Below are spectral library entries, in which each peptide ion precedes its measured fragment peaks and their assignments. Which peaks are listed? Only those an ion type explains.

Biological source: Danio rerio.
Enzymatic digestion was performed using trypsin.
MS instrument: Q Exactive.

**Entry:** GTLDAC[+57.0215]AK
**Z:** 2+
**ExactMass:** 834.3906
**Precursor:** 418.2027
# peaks
74.061 ; intensité 14 "immonium T"
84.081 ; intensité 14 "immonium K-NH3"
86.097 ; intensité 100 "immonium L/I"
129.102 ; intensité 24 "y1-H2O"
130.087 ; intensité 10 "y1-NH3"
131.082 ; intensité 35 "a2"
133.043 ; intensité 6 "immonium C(cam)"
141.066 ; intensité 10 "b2-H2O"
147.113 ; intensité 39 "y1"
159.076 ; intensité 25 "b2"
187.144 ; intensité 13 "internal TL-CO"
200.139 ; intensité 4 "y2-H2O"
201.124 ; intensité 9 "y2-NH3"
215.139 ; intensité 7 "internal TL"
218.150 ; intensité 21 "y2"
229.118 ; intensité 5 "internal LD"
232.075 ; intensité 4 "internal AC[+57.0215]"
254.150 ; intensité 13 "b3-H2O"
272.159 ; intensité 6 "b3"
300.156 ; intensité 4 "internal LDA"
347.101 ; intensité 7 "internal DAC[+57.0215]"
378.178 ; intensité 12 "y3"
449.218 ; intensité 28 "y4"
564.245 ; intensité 44 "y5"
677.331 ; intensité 16 "y6"
$$$$
How sure: high

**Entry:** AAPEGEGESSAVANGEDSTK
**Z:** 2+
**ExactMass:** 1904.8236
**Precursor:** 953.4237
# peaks
147.112 ; intensité 16 "y1"
240.133 ; intensité 8 "b3"
248.160 ; intensité 9 "y2"
284.124 ; intensité 30 "internal PEG"
298.138 ; intensité 7 "internal APE"
335.190 ; intensité 18 "y3"
413.166 ; intensité 32 "internal PEGE"
426.195 ; intensité 7 "b5"
450.220 ; intensité 21 "y4"
555.239 ; intensité 11 "b6"
599.231 ; intensité 21 "internal PEGEGE"
636.282 ; intensité 39 "y6"
733.304 ; intensité 8 "y7-NH3"
750.327 ; intensité 25 "y7"
821.361 ; intensité 64 "y8"
873.372 ; intensité 18 "y18-H2O²⁺"
873.872 ; intensité 29 "y18-NH3²⁺"
882.381 ; intensité 76 "y18²⁺"
882.879 ; intensité 100 "y18²⁺ iso1"
920.431 ; intensité 36 "y9"
944.408 ; intensité 7 "precursor-H2O²⁺"
991.457 ; intensité 23 "y10"
1078.492 ; intensité 23 "y11"
1148.493 ; intensité 7 "y12-NH3"
1165.531 ; intensité 44 "y12"
1294.576 ; intensité 8 "y13"
1351.596 ; intensité 44 "y14"
1537.665 ; intensité 25 "y16"
$$$$
How sure: high

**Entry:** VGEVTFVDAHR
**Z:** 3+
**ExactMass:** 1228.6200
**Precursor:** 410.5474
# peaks
88.039 ; intensité 11 "immonium D"
102.055 ; intensité 33 "immonium E"
110.071 ; intensité 30 "immonium H"
120.081 ; intensité 68 "immonium F"
129.102 ; intensité 68 "a2"
157.097 ; intensité 44 "b2"
175.118 ; intensité 89 "y1"
258.145 ; intensité 10 "a3"
286.138 ; intensité 35 "b3"
383.214 ; intensité 75 "y3"
387.184 ; intensité 14 "internal GEVT"
498.240 ; intensité 100 "y4"
597.308 ; intensité 87 "y5"
744.375 ; intensité 62 "y6"
845.423 ; intensité 71 "y7"
944.489 ; intensité 13 "y8"
$$$$
How sure: high

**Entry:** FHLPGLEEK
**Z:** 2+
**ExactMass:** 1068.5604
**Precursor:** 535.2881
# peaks
84.045 ; intensité 12 "immonium E-H2O"
84.081 ; intensité 22 "immonium K-NH3"
86.097 ; intensité 100 "immonium L/I"
102.055 ; intensité 11 "immonium E"
110.071 ; intensité 17 "immonium H"
120.081 ; intensité 41 "immonium F"
129.102 ; intensité 33 "y1-H2O"
130.086 ; intensité 12 "y1-NH3"
147.112 ; intensité 19 "y1"
215.139 ; intensité 6 "internal LE-CO"
223.155 ; intensité 5 "internal HL-CO"
243.133 ; intensité 3 "internal LE"
251.149 ; intensité 6 "internal HL"
257.138 ; intensité 6 "a2"
258.143 ; intensité 8 "y2-H2O"
276.154 ; intensité 5 "y2"
285.133 ; intensité 36 "b2"
397.207 ; intensité 5 "internal PGLE"
398.216 ; intensité 14 "b3"
461.750 ; intensité 3 "y8²⁺"
526.246 ; intensité 4 "internal PGLEE"
575.299 ; intensité 3 "y5"
672.353 ; intensité 24 "y6"
785.435 ; intensité 9 "y7"
$$$$
How sure: high